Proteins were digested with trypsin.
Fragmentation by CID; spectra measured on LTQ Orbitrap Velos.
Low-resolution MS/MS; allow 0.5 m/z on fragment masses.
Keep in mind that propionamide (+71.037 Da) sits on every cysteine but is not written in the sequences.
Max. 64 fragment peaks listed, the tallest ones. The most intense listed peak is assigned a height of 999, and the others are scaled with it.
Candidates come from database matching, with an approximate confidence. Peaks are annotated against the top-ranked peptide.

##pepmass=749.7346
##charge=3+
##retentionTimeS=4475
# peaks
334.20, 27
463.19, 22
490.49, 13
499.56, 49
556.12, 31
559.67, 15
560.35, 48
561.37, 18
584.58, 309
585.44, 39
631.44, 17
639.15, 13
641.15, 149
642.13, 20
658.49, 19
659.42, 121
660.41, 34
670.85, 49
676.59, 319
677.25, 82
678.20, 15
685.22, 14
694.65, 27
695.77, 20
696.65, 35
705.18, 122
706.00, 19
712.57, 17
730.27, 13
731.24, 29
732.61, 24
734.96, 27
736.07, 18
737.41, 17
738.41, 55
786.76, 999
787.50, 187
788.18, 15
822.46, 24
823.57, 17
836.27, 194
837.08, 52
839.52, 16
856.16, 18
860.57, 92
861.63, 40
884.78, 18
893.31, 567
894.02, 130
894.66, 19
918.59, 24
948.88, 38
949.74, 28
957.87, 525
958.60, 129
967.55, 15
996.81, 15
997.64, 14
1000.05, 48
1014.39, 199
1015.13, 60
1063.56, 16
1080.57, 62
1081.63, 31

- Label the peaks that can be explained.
  860.57	y7
499.56	y8 2+ +H
556.12	y9 2+ +L
584.58	y10 2+ +G
641.15	y11 2+ +I
705.18	y12 2+ +Q
786.76	y13 2+ +Y
836.27	y14 2+ +V
893.31	y15 2+ +N
957.87	y16 2+ +E
1014.39	y17 2+ +L
334.20	b3 +GYL
463.19	b4 +E
1080.57	b9
694.65	b12 2+ +GLH
659.42	b6-NH3
822.46	b7-NH3
676.59	y17 3+ or b6
660.41	b6-NH3 isotope
861.63	y7 isotope
1081.63	b9 isotope

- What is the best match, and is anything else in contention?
  GYLENVYQIGLHPLTNFLR, probability 99%

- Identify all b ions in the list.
  b3, b4, b9 and b12.

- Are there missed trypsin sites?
  No.

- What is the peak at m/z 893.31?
  The peak at m/z 893.31 belongs to y15 2+, i.e. the last 15 residues (NVYQIGLHPLTNFLR), charge 2+.